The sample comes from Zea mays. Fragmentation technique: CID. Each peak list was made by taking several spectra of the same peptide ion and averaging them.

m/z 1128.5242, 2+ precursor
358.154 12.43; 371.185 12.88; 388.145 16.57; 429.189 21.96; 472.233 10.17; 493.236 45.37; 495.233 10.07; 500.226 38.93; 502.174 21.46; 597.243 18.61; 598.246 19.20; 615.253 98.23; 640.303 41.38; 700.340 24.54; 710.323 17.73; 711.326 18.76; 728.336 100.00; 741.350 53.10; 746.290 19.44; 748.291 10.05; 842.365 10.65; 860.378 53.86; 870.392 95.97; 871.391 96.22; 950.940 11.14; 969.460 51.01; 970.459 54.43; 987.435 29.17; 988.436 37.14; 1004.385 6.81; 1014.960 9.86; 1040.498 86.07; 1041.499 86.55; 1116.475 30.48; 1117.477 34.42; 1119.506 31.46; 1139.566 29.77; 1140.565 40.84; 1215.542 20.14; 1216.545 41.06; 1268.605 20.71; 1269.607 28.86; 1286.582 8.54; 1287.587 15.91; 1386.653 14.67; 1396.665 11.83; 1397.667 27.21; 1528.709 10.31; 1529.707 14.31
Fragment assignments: 493.236 [y5] | 640.303 [y6] | 741.350 [y7] | 870.392 [y8] | 969.460 [y9] | 1040.498 [y10] | 1139.566 [y11] | 1268.605 [y12] | 1397.667 [y13] | 1528.709 [y14] | 358.154 [b3] | 429.189 [b4] | 500.226 [b5] | 615.253 [b6] | 728.336 [b7] | 988.436 [b9] | 1117.477 [b10] | 1216.545 [b11] | 1287.587 [b12] | 1386.653 [b13] | 597.243 [b6-H2O] | 710.323 [b7-H2O] | 472.233 [a5] | 700.340 [a7] | 1119.506 [precursor-H2O²⁺] | 371.185 [int AADL] | 871.391 [y8+i] | 970.459 [y9+i] | 1041.499 [y10+i] | 1140.565 [y11+i] | 1269.607 [y12+i] | 1529.707 [y14+i]
Possible identities:
* IDEAADLMQ(deam)EVAVETFGSMAK 99%
Mods: deamidation on Q9
Calculated mass: 2255.0338 Da
Explained intensity: 81%
Residues the ladder does not order: I1-E3, G17-K21